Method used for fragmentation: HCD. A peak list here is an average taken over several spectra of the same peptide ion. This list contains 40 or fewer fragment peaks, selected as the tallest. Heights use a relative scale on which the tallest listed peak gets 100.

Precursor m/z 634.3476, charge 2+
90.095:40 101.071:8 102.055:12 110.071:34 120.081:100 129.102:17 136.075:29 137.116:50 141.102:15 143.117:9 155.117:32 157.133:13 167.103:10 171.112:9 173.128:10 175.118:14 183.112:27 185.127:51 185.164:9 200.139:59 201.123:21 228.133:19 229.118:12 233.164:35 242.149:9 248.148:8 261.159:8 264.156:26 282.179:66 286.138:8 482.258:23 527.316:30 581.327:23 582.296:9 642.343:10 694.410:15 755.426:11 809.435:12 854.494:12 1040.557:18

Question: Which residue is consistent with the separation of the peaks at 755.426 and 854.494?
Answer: Gap: 99.068 | Match: valine (V) | Residue mass: 99.068

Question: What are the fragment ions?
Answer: y1 at 185.127, y5 at 527.316, y6 at 642.343, y7 at 755.426, y8 at 854.494, y10 at 1040.557, b2 at 228.133, a2 at 200.139, internal-ADV at 286.138

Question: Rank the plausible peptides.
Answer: {"NIADVLDATVAR[Label:13C(6)15N(4)]": "99%"}

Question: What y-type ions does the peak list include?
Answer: y1, y5, y6, y7, y8 and y10.

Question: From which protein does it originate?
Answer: Replicative DNA helicase DnaB (dnaB, P0ACB0), residues 181 to 192.

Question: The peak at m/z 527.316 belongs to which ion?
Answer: m/z: 527.316 | Ion: y5 | Description: the last 5 residues (ATVAR), charge 1+

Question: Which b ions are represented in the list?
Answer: b2.